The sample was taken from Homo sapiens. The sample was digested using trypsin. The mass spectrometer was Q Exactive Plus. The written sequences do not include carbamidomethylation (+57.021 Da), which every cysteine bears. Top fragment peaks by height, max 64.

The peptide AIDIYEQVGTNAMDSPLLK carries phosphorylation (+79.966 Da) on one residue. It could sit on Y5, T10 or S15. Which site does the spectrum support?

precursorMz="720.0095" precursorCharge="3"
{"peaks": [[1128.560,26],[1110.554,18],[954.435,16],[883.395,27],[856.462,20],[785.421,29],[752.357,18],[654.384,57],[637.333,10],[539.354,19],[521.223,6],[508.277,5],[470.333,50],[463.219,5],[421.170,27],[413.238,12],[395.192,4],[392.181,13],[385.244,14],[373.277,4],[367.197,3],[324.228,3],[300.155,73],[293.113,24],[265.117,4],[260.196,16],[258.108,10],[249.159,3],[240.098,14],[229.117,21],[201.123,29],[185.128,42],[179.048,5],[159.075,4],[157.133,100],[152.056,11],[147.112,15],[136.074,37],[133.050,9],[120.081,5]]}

S15 fits y_6 at 752.357, y_7 at 883.395 and y_8 at 954.435; the alternative, T10, fails to. Judged by y_6 at 752.357, y_7 at 883.395 and y_8 at 954.435, the fit is to S15 and not to Y5. The peptide is AIDIYEQVGTNAMDS(ph)PLLK; the site is S15.

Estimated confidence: confident, 99%
Fragment ions:
147.112,y_1
260.196,y_2
373.277,y_3
470.333,y_4
637.333,y_5
752.357,y_6
883.395,y_7
954.435,y_8
185.128,b_2
300.155,b_3
413.238,b_4
539.354,y_5-H3PO4
654.384,y_6-H3PO4
785.421,y_7-H3PO4
856.462,y_8-H3PO4
1128.560,y_11-H3PO4
157.133,a_2
385.244,a_4
159.075,int GT
201.123,int ID-CO
229.117,int ID
240.098,int EQ-H2O
258.108,int EQ
265.117,int YE-CO
293.113,int YE
324.228,int PLL
392.181,int DIY
421.170,int YEQ
521.223,int DIYE
136.074,immonium Y